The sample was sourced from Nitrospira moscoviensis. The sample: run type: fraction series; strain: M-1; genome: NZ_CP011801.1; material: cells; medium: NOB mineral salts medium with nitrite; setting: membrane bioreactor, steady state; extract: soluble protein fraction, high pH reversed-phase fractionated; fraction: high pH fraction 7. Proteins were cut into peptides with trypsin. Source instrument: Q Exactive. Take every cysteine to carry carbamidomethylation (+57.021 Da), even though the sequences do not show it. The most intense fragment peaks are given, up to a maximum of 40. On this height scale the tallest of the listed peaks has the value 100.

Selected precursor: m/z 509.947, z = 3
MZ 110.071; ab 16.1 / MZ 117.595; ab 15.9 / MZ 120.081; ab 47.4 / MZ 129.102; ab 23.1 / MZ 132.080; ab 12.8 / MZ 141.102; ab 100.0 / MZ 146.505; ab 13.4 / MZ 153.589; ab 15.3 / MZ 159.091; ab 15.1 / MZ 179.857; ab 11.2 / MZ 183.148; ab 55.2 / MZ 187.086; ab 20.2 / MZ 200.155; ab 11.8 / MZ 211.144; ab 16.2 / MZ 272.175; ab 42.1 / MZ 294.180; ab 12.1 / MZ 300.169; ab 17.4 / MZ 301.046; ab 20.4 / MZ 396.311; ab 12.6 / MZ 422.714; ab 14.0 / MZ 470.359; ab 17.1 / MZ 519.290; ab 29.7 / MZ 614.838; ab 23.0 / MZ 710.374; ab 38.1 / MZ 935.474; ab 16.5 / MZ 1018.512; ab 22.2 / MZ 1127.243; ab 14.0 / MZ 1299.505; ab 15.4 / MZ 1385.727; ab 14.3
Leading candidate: LWPIEVRDPQFK - high, 90%
Modified residues: none; Formula: C73H110N18O18; Calculated monoisotopic mass: 1526.8245 Da; Intensity explained: 31%; Backbone bonds with an ion: 3 of 11; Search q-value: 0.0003; From protein: Lipoprotein LPP20-like domain-containing protein (NITMOv2_3175, A0A0K2GFE9); Residues: 278-289; Organism: Nitrospira moscoviensis; Measured neutral mass: 1526.819 Da
Peak labels: y2 (294.18), y4 (519.29), y10 2+ (614.84), b2 (300.17), y1-H2O (129.10), a2 (272.18), imm(F) (120.08), imm(W) (159.09)